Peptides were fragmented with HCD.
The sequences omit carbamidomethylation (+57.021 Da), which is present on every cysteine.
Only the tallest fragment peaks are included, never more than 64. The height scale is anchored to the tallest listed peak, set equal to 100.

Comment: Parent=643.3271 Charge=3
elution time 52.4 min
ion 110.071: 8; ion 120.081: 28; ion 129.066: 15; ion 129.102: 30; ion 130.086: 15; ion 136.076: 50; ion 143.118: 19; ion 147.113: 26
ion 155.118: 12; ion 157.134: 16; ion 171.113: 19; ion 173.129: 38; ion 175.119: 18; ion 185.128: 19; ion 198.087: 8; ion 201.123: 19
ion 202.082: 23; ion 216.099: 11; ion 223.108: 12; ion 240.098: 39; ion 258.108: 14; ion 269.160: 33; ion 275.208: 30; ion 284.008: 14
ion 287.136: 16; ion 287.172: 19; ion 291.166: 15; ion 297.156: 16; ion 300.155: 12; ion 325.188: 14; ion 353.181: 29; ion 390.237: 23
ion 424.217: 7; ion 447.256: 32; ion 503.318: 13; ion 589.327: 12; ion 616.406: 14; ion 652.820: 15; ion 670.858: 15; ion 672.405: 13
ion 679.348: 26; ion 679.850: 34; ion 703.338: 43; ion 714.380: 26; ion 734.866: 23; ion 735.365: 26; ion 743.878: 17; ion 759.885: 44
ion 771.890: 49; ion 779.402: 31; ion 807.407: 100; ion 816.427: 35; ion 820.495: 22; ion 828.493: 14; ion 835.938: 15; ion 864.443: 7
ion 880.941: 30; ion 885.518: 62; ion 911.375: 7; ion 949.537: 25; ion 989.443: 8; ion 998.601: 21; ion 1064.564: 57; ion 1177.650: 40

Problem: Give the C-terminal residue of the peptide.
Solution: K = lysine.

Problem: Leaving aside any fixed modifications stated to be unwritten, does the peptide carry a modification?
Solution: No.

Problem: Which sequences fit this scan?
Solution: GGSLADSYLDEGFLLDKK
Chance of being right: 0.99

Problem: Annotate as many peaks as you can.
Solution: immonium F at 120.08 | y1-H2O at 129.10 | y1-NH3 at 130.09 | immonium Y at 136.08 | y1 at 147.11 | b3 at 202.08 | y2 at 275.21 | b4-H2O at 297.16 | internal LAD at 300.16 | y3 at 390.24 | y4 at 503.32 | y10²⁺ at 589.33 | y5 at 616.41 | y11²⁺ at 670.86 | y12²⁺ at 714.38 | y13²⁺ at 771.89 | y14²⁺ at 807.41 | y7 at 820.50 | y8 at 949.54 | y9 at 1064.56 | y10 at 1177.65
Probable second peptide in the scan: GSAALGGVLALAER, charge 2, m/z 642.87; its peaks: y1 at 175.12 | b3 at 216.10 | b4 at 287.14 | y6 at 672.41 | y8 at 828.49 | y9 at 885.52 | y10 at 998.60